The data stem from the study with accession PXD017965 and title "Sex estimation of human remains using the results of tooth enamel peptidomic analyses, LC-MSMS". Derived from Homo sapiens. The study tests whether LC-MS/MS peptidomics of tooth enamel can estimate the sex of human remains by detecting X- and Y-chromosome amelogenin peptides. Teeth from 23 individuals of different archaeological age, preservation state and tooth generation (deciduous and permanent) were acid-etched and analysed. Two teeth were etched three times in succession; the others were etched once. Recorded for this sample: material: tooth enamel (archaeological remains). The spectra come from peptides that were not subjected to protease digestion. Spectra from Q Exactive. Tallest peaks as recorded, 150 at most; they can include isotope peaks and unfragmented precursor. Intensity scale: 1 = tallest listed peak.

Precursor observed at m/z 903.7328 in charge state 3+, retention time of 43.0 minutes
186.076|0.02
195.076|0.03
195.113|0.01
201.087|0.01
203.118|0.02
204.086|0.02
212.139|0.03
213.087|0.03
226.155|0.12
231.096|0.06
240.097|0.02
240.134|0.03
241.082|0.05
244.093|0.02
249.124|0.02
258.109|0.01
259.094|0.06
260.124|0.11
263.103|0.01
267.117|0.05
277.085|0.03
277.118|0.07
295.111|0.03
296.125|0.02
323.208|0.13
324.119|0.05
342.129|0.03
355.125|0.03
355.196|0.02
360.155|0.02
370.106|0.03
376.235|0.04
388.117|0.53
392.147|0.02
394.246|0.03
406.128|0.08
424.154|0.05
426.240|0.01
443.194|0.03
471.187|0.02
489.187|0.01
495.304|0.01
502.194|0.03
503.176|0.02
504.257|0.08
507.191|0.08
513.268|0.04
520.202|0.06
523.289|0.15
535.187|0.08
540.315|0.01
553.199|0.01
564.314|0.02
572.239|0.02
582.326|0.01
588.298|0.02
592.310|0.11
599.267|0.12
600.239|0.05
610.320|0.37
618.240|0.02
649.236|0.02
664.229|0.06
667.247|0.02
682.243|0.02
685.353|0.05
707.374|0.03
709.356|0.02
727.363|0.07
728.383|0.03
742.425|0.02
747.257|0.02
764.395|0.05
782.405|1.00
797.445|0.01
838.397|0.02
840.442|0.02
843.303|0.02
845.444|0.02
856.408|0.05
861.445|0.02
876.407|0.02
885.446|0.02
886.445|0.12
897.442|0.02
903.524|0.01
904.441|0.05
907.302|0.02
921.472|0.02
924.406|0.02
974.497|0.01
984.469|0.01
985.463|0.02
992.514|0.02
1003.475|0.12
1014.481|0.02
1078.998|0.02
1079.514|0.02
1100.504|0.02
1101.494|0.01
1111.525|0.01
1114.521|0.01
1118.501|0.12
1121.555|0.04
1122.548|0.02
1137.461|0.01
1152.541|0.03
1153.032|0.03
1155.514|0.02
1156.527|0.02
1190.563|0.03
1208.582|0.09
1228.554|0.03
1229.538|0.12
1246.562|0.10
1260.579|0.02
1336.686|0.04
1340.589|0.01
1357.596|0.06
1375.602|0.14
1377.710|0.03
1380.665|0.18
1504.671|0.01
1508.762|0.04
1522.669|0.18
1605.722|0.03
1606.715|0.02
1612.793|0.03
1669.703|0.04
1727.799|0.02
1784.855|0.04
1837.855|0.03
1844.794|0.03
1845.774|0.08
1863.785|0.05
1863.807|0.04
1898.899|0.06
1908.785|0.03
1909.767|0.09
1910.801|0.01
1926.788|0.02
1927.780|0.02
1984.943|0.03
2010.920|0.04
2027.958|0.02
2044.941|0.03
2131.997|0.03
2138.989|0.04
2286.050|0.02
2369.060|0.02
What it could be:
#1 EEM[+15.9949]FEQDFEKPKEEDPPKAESPG - very high
Modified residues: oxidation on M3
Elemental formula: C117H173N27O45S
Precursor error: -1.2 ppm
Bonds covered: 13 of 22
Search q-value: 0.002
Organism: Homo sapiens
Observed mass: 2708.177 Da
Interpreted peaks:
260.124  y3
588.298  y6
685.353  y7
782.405  y8
897.442  y9
1155.514  y11
1380.665  y13
1508.762  y14
1784.855  y16
2027.958  y18
1014.481  y18++
1078.998  y19++
1152.541  y20++
259.094  b2
406.128  b3
553.199  b4
682.243  b5
764.395  y8-H2O
2010.920  y18-NH3
2138.989  y19-H2O
2286.050  y20-H2O
241.082  b2-H2O
342.129  b3-CH4SO
388.117  b3-H2O
535.187  b4-H2O
618.240  b5-CH4SO
664.229  b5-H2O
1863.785  b15-CH4SO
1909.767  b15-H2O
231.096  a2
323.208  int PPK
355.196  int EKP
392.147  int DFE
394.246  int PPKA
424.154  int EM[+15.9949]F
513.268  int PKAES
520.202  int FEQD
523.289  int PPKAE
599.267  int PKEED
610.320  int PPKAES
1153.032  y20++ 13C
1156.527  y11 13C